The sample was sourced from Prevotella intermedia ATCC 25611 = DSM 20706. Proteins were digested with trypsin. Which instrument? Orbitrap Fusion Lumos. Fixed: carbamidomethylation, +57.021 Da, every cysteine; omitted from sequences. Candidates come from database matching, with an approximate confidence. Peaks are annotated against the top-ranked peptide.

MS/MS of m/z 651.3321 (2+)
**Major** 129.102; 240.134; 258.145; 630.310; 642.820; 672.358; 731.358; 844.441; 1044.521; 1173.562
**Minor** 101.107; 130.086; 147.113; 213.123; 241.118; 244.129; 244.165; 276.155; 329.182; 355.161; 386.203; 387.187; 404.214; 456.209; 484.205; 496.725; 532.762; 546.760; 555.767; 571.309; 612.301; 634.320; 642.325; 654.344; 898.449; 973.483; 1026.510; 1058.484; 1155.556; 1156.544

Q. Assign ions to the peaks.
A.
y1 +K: 147.113
y2 +E: 276.155
y3 +Q: 404.214
y5 +PE: 630.310
y6 +T: 731.358
y7 +L: 844.441
y8 +E: 973.483
y9 +A: 1044.521
y10 +E: 1173.562
b2 +KE: 258.145
b3 +A: 329.182
b5 +EL: 571.309
b6 +T: 672.358
b8 +PE: 898.449
b9 +Q: 1026.510
b10 +E: 1155.556
y1-H2O: 129.102
y1-NH3: 130.086
y3-H2O: 386.203
y3-NH3: 387.187
y5-H2O: 612.301
y10-NH3: 1156.544
b2-H2O: 240.134
b2-NH3: 241.118
b6-H2O: 654.344
a1: 101.107
prec-H2O++: 642.325
prec-NH3++: 642.820
int PEQ: 355.161
int TPEQ: 456.209
int PEQE: 484.205

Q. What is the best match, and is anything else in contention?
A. KEAELTPEQEK [firm, 99%]